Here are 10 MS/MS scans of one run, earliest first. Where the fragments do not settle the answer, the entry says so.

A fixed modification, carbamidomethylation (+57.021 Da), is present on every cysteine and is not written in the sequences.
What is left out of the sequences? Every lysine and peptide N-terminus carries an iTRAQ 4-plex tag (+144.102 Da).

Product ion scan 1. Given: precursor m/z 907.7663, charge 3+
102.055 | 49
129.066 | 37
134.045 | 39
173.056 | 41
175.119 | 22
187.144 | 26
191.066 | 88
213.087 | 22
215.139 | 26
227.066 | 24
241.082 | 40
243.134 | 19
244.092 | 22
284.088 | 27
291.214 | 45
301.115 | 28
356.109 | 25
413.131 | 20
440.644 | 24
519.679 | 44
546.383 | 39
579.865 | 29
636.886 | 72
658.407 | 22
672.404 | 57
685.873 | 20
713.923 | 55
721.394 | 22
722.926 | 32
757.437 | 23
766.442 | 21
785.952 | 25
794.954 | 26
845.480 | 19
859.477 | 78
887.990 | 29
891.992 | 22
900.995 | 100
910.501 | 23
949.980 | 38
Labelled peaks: 134.05 [y1 +D]; 191.07 [y2 +G]; 685.87 [b8++]; 721.39 [b9++ +A]; 173.06 [y2-H2O]; 244.09 [y3-H2O]; 301.12 [y4-H2O]; 910.50 [b4-NH3]; 579.87 [b7-H3PO4++]; 636.89 [b8-H3PO4++]; 672.40 [b9-H3PO4++]; 722.93 [b10-H3PO4++]; 766.44 [b11-H3PO4++]; 794.95 [b12-H3PO4++]; 859.48 [b13-H3PO4++]; 949.98 [b14-H2O++]; 129.07 [internal GA]; 187.14 [internal TL-CO]; 215.14 [internal TL]; 243.13 [internal LE]; 102.06 [imm(E)]
Best candidate: KAS[+79.9663]KTVENATSGETLEEN[+0.9840]GAGD
Match confidence: 70%
Also possible: KASKT[+79.9663]VENATSGETLEENGAGD via the M+1 peak (confidence 10%); KAS[+79.9663]KTVENATSGETLEENGAGD via the M+1 peak (confidence 5%)

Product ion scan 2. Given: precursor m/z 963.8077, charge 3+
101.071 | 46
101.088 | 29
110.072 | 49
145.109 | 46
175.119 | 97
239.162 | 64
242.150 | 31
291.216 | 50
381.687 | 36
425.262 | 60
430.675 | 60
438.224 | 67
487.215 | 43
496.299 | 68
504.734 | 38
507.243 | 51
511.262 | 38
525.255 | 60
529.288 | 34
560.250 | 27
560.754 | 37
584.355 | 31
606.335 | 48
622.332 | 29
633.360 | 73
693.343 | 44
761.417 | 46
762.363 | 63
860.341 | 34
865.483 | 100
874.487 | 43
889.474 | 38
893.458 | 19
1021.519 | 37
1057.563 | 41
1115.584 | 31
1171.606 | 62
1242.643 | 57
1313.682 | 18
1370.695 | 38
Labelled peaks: 175.12 [y1 +R]; 425.26 [y3 +HL]; 496.30 [y4 +A]; 633.36 [y5 +H]; 761.42 [y6 +Q]; 889.47 [y7 +Q]; 1057.56 [y9 +PA]; 529.29 [y9++]; 1171.61 [y11 +GG]; 1242.64 [y12 +A]; 1313.68 [y13 +A]; 1370.70 [y14 +G]; 560.25 [b9++]; 438.22 [b3-H2O]; 525.26 [b4-H3PO4]; 693.34 [b6-H3PO4]; 860.34 [b7-H2O]; 430.68 [b7-H2O++]; 893.46 [b8-H3PO4]; 487.22 [b8-H2O++]; 1021.52 [b9-H3PO4]; 511.26 [b9-H3PO4++]; 242.15 [internal LQ]; 101.07 [imm(Q)]; 110.07 [imm(H)]; 145.11 [cleaved tag]; 560.75 [b9++ M+1]
Best candidate: SHSS[+79.9663]PASLQLGTGAGAAGGPAQQHAHLR via the M+1 peak
Match confidence: 40%
Also possible: SHS[+79.9663]SPASLQLGTGAGAAGGPAQQHAHLR via the M+1 peak (confidence 30%); S[+79.9663]HSSPASLQLGTGAGAAGGPAQQHAHLR via the M+1 peak (confidence 20%)
Localization is not certain.

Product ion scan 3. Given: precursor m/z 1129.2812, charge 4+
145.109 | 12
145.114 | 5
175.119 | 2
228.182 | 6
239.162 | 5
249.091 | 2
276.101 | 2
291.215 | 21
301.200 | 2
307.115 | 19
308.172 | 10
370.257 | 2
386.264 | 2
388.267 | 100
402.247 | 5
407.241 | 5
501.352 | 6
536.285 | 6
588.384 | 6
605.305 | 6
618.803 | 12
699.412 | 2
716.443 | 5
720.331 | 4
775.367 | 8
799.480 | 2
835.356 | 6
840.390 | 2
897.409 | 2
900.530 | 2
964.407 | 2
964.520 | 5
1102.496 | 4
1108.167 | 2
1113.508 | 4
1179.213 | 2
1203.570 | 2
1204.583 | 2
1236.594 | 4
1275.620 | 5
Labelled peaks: 291.22 [y1 +K]; 388.27 [y2 +P]; 501.35 [y3 +L]; 588.38 [y4 +S]; 716.44 [y5 +Q]; 964.52 [y7 +TM[+15.9949]]; 308.17 [b1 +Y]; 407.24 [b2 +V]; 536.29 [b3 +E]; 370.26 [y2-H2O]; 699.41 [y5-NH3]; 799.48 [y6-CH4SO]; 900.53 [y7-CH4SO]; 605.31 [b4-H3PO4]; 720.33 [b5-H3PO4]; 835.36 [b6-H3PO4]; 964.41 [b7-H3PO4]; 1236.59 [b8-H3PO4]; 618.80 [b8-H3PO4++]; 775.37 [b11-H3PO4++]; 897.41 [b13-H3PO4++]; 1204.58 [b17-H3PO4++]; 1275.62 [b19-H3PO4++]; 249.09 [internal TM[+15.9949]]; 276.10 [internal M[+15.9949]Q]; 402.25 [internal EK]; 145.11 [cleaved tag]
Best candidate: YVES[+79.9663]DDEKPTDEN[+0.9840]VNEKAATENSENDITM[+15.9949]QSLPK
Match confidence: 50%
Also possible: YVES[+79.9663]DDEKPTDENVNEKAATENSENDITM[+15.9949]QSLPK via the M+1 peak (confidence 20%); YVES[+79.9663]DDEKPTDENVN[+0.9840]EKAATENSENDITM[+15.9949]QSLPK (confidence 15%)
Either deamidation, or the instrument picked a heavier isotope.

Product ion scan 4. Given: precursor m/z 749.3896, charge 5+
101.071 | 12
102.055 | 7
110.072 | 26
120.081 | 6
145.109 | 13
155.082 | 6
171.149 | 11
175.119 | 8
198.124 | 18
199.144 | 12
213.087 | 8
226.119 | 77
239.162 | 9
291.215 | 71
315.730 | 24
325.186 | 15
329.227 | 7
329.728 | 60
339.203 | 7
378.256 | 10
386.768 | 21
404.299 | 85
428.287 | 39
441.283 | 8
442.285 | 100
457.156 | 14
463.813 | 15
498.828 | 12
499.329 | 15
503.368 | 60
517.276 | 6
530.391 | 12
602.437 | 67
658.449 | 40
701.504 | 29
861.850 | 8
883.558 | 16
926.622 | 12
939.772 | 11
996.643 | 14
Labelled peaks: 291.22 [y1 +K]; 404.30 [y2 +L]; 503.37 [y3 +V]; 602.44 [y4 +V]; 701.50 [y5 +V]; 926.62 [y7 +PQ]; 463.81 [y7++]; 530.39 [b2 +KI]; 658.45 [b3 +Q]; 329.73 [b3++]; 378.26 [b4++ +P]; 883.56 [b5 +Q]; 442.29 [b5++]; 996.64 [b6 +L]; 498.83 [b6++]; 171.15 [internal VV-CO]; 198.12 [internal QP-CO]; 199.14 [internal VV]; 213.09 [internal PD]; 226.12 [internal QP]; 325.19 [internal PQV]; 339.20 [internal IQP]; 457.16 [internal PDED]; 517.28 [internal DKE]; 101.07 [imm(Q)]; 102.06 [imm(E)]; 110.07 [imm(H)]; 145.11 [cleaved tag]; 499.33 [b6++ M+1]
Best candidate: KIQPQLPDEDGNHS[+79.9663]DKEDEQPQVVVLK via the M+1 peak
Match confidence: 70%
Also possible: KIQPQLPDEDGN[+0.9840]HS[+79.9663]DKEDEQPQVVVLK (confidence 15%)
Either deamidation, or the instrument picked a heavier isotope.

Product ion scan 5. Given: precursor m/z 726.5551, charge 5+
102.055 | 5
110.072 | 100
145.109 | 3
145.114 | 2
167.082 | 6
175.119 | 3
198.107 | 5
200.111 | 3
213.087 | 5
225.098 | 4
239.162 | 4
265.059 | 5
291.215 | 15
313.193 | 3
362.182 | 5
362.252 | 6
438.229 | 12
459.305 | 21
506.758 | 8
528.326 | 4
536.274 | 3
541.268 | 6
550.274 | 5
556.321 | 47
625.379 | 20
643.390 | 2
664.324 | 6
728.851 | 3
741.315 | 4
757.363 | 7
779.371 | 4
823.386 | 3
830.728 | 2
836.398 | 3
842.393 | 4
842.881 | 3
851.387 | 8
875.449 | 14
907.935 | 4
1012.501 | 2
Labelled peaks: 291.22 [y1 +K]; 362.25 [y2 +A]; 459.31 [y3 +P]; 362.18 [y5++ +PS[+79.9663]]; 875.45 [b6]; 438.23 [b6++]; 1012.50 [b7 +H]; 506.76 [b7++]; 550.27 [b8++ +S]; 664.32 [b10++ +LD]; 728.85 [b11++ +E]; 757.36 [b12++ +G]; 851.39 [b14++ +MG]; 907.94 [b15++ +L]; 528.33 [y4-H3PO4]; 625.38 [y5-H3PO4]; 313.19 [y5-H3PO4++]; 541.27 [b8-H2O++]; 842.88 [b14-NH3++]; 225.10 [internal HS]; 265.06 [internal PS[+79.9663]]; 102.06 [imm(E)]; 110.07 [imm(H)]; 145.11 [cleaved tag]
Best candidate: RPFTNDHSLDEGMGLVHSNTATEHIPS[+79.9663]PAK via the M+2 peak
Match confidence: 85%
Also possible: RPFTNDHSLDEGMGLVHSN[+0.9840]TATEHIPS[+79.9663]PAK via the M+1 peak (confidence 5%)
Either deamidation, or the instrument picked a heavier isotope.

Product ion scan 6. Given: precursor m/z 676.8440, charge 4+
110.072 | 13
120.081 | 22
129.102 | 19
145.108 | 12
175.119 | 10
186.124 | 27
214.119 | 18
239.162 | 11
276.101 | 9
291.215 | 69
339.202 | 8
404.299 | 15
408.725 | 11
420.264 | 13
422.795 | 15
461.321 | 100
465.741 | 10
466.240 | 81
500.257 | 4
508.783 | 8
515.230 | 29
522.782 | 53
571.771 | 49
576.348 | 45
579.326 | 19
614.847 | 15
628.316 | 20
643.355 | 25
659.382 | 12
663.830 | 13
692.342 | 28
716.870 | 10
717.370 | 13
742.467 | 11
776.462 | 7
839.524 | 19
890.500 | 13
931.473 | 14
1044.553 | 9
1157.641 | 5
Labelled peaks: 291.22 [y1 +K]; 404.30 [y2 +I]; 461.32 [y3 +G]; 576.35 [y4 +N[+0.9840]]; 339.20 [y5++ +T]; 776.46 [y6 +V]; 890.50 [y7 +N]; 515.23 [b6++]; 571.77 [b7++ +L]; 628.32 [b8++ +L]; 663.83 [b9++ +A]; 692.34 [b10++ +G]; 659.38 [y5-H2O]; 408.73 [b5-H3PO4++]; 931.47 [b6-H3PO4]; 466.24 [b6-H3PO4++]; 1044.55 [b7-H3PO4]; 522.78 [b7-H3PO4++]; 1157.64 [b8-H3PO4]; 579.33 [b8-H3PO4++]; 614.85 [b9-H3PO4++]; 643.36 [b10-H3PO4++]; 716.87 [b11-H3PO4++]; 186.12 [internal VN-CO]; 214.12 [internal VN]; 276.10 [internal AGM[+15.9949]]; 145.11 [cleaved tag]; 717.37 [b11-H3PO4++ M+1]
Best candidate: T[+79.9663]KSNDDLLAGM[+15.9949]AGGVNVTN[+0.9840]GIK
Match confidence: 90%
Also possible: none found

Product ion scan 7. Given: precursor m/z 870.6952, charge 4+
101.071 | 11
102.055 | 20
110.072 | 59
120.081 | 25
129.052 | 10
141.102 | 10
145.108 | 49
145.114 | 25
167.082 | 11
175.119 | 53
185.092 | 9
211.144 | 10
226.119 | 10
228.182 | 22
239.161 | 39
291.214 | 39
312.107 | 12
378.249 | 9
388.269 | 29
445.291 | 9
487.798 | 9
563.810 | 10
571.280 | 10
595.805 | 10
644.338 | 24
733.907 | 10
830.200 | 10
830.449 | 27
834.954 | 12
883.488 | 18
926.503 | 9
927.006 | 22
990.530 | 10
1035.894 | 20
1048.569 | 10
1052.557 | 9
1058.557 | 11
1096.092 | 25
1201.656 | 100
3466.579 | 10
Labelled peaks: 175.12 [y1 +R]; 1201.66 [y12]; 926.50 [y17++]; 1096.09 [y20++ +PEL]; 312.11 [b1 +S[+79.9663]]; 571.28 [b7++]; 595.81 [b8-H3PO4++]; 644.34 [b9-H3PO4++]; 101.07 [imm(Q)]; 102.06 [imm(E)]; 120.08 [imm(F)]; 145.11 [cleaved tag]; 927.01 [y17++ M+1]
Best candidate: S[+79.9663]TENVNKM[+15.9949]PELSSFGKPSSSVQGTGLIR via the M+1 peak
Match confidence: 80%
Also possible: ST[+79.9663]ENVNKM[+15.9949]PELSSFGKPSSSVQGTGLIR via the M+1 peak (confidence 5%)
Localization is not certain.

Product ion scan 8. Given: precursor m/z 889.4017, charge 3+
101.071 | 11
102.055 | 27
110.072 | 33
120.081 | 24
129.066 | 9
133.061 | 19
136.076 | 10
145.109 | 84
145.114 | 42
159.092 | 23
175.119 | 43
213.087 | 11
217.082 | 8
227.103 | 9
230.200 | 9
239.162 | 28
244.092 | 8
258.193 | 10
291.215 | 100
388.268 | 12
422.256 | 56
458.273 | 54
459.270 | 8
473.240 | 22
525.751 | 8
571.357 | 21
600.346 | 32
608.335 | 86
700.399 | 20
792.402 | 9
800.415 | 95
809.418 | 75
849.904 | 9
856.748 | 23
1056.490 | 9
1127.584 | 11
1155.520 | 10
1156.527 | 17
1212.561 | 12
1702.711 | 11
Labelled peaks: 291.22 [y1 +K]; 422.26 [y2 +M]; 608.34 [y3 +W]; 258.19 [b1 +I]; 458.27 [b3 +AE]; 571.36 [b4 +L]; 700.40 [b5 +E]; 1155.52 [y19-H3PO4++]; 230.20 [a1]; 101.07 [imm(Q)]; 102.06 [imm(E)]; 159.09 [imm(W)]; 145.11 [cleaved tag]
Best candidate: IAELEEERSQGSTSNS[+79.9663]DWMK via the M+1 peak
Match confidence: 25%
Also possible: IAELEEERSQGSTS[+79.9663]NSDWMK via the M+1 peak (confidence 20%); IAELEEERSQGS[+79.9663]TSNSDWMK via the M+1 peak (confidence 15%); IAELEEERSQGST[+79.9663]SNSDWMK via the M+1 peak (confidence 15%)
Localization is not certain.

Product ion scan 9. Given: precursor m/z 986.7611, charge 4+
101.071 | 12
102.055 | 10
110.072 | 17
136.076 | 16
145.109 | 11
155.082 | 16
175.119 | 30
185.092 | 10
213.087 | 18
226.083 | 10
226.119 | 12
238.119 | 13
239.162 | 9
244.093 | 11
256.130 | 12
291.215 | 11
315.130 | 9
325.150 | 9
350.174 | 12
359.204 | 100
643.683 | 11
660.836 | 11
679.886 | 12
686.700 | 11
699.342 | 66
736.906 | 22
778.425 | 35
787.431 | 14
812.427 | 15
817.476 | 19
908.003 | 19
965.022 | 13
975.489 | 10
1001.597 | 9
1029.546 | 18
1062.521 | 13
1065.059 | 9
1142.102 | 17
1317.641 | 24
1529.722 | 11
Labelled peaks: 175.12 [y1 +R]; 359.20 [y3 +PS]; 699.34 [y6 +PQD]; 350.17 [y6++]; 812.43 [y7 +L]; 975.49 [y8 +Y]; 1062.52 [y9 +S]; 1317.64 [y12 +PGT]; 1529.72 [y14 +PD]; 817.48 [b4]; 1001.60 [b6 +AI]; 679.89 [b9++ +TQQ]; 736.91 [b10++ +N]; 787.43 [b11++ +T]; 908.00 [b13++ +IQ]; 965.02 [b14++ +N]; 643.68 [b14+++]; 1029.55 [b15++ +E]; 686.70 [b15+++]; 1065.06 [b16++ +A]; 778.43 [b11-H2O++]; 1142.10 [b18-H2O++]; 155.08 [internal PG]; 185.09 [internal PS]; 213.09 [internal PD]; 226.08 [internal NE-H2O]; 226.12 [internal PQ]; 238.12 [internal PGT-H2O]; 244.09 [internal NE]; 256.13 [internal PGT]; 315.13 [internal NEA]; 101.07 [imm(Q)]; 102.06 [imm(E)]; 136.08 [imm(Y)]; 145.11 [cleaved tag]
Best candidate: KREDAITQQNTIQNEAATLPDPGTSYLPQDPSR via the M+1 peak
Match confidence: 99%
Also possible: none found

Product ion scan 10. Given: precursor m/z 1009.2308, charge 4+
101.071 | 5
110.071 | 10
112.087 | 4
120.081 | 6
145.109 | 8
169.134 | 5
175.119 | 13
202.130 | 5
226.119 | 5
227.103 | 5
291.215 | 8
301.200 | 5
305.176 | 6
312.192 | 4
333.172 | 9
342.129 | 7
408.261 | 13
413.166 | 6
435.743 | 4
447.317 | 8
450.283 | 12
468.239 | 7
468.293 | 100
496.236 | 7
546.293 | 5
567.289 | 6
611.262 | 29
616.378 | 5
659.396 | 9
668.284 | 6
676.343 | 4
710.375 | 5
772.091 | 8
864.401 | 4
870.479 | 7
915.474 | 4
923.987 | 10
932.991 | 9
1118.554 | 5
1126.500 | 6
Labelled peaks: 175.12 [y1 +R]; 468.29 [y4 +PPV]; 202.13 [b1 +G]; 333.17 [b2 +M]; 496.24 [b3 +Y]; 611.26 [b4 +D]; 668.28 [b5 +G]; 864.40 [b7 +PV]; 1126.50 [b9 +FD]; 450.28 [y4-H2O]; 305.18 [a2]; 468.24 [a3]; 226.12 [internal PAG]; 567.29 [internal PTRPN[+0.9840]]; 112.09 [imm(R-NH3)]; 120.08 [imm(F)]; 145.11 [cleaved tag]
Best candidate: GMYDGPVFDLT[+79.9663]TTPKGGT[+79.9663]PAGSTRGSPTRPN[+0.9840]PPVR
Match confidence: 25%
Also possible: GMYDGPVFDLTTT[+79.9663]PKGGTPAGSTRGS[+79.9663]PTRPNPPVR via the M+1 peak (confidence 10%); GMYDGPVFDLTTTPKGGT[+79.9663]PAGSTRGS[+79.9663]PTRPNPPVR via the M+1 peak (confidence 5%)

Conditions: Material from Mus musculus was analysed. Conditions of this sample: material: primary astrocytes; extract: singly phosphorylated peptides; fraction: 2. The proteins underwent trypsin digestion. Spectrometer: Q Exactive.